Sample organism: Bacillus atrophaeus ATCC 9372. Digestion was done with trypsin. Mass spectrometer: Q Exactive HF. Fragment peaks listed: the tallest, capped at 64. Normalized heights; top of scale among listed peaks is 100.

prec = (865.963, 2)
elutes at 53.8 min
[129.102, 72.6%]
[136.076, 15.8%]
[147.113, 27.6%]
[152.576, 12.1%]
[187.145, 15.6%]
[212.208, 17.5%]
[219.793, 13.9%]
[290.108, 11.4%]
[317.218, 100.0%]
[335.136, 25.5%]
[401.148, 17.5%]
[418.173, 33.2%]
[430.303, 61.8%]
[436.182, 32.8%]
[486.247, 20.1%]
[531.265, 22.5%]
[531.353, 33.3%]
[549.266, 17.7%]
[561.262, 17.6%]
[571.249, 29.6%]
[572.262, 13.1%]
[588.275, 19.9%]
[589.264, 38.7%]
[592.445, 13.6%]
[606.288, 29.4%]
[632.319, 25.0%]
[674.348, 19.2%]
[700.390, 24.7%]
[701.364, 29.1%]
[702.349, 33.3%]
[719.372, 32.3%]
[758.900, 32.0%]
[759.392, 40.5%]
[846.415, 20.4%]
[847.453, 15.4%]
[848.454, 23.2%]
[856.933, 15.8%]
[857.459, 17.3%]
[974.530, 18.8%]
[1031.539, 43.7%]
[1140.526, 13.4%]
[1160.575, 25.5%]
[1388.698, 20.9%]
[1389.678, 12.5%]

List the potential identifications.
TLKDLEGKVDEEQVK [99%]

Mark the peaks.
147.113 is y1, 632.319 is y5, 846.415 is y7, 974.530 is y8, 1031.539 is y9, 1160.575 is y10, 1388.698 is y12, 758.900 is y13++, 700.390 is b6, 129.102 is y1-H2O, 187.145 is a2, 857.459 is p-NH3++

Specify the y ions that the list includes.
y1, y5, y7, y8, y9, y10, y12 and y13.

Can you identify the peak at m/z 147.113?
You are looking at y1 at m/z 147.113, which corresponds to the last residue (K), charge 1+.

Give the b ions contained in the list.
b6.